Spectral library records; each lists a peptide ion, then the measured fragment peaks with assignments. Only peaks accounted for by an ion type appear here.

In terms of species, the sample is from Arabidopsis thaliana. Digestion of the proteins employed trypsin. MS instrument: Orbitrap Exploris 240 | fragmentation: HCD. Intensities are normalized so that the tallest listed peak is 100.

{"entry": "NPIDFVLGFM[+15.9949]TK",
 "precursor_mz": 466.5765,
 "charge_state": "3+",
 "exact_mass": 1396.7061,
 "peaks": [[120.081, 68, "imm(F)"], [129.103, 14, "y1-H2O"], [143.119, 4, "internal LG-CO"], [147.113, 13, "y1"], [171.114, 6, "internal LG"], [177.103, 18, "internal GF-CO"], [183.149, 13, "internal PI-CO"], [184.109, 5, "a2"], [195.077, 5, "b2-NH3"], [205.098, 5, "internal GF"], [211.145, 5, "internal PI"], [212.104, 11, "b2"], [230.152, 8, "y2-H2O"], [248.161, 18, "y2"], [249.092, 6, "internal M[+15.9949]T"], [271.637, 4, "y4²⁺"], [300.147, 5, "y5²⁺"], [307.178, 8, "b3-H2O"], [308.165, 8, "b3-NH3"], [318.184, 5, "internal LGF"], [325.190, 17, "b3"], [326.172, 24, "internal PID"], [331.199, 12, "y3-CH4SO"], [352.134, 8, "internal GFM[+15.9949]"], [356.688, 7, "y6²⁺"], [362.174, 3, "internal DFV"], [376.187, 4, "internal IDF"], [395.196, 18, "y3"], [423.190, 17, "b4-NH3"], [440.216, 50, "b4"], [445.248, 7, "precursor-CH4SO³⁺"], [473.240, 9, "internal PIDF"], [478.267, 9, "y4-CH4SO"], [535.288, 52, "y5-CH4SO"], [542.265, 26, "y4"], [559.288, 22, "a5"], [570.257, 25, "b5-NH3"], [587.285, 54, "b5"], [599.288, 100, "y5"], [648.373, 32, "y6-CH4SO"], [658.361, 7, "a6"], [669.330, 8, "b6-NH3"], [686.354, 19, "b6"], [712.372, 41, "y6"]]}
Conf.: 99%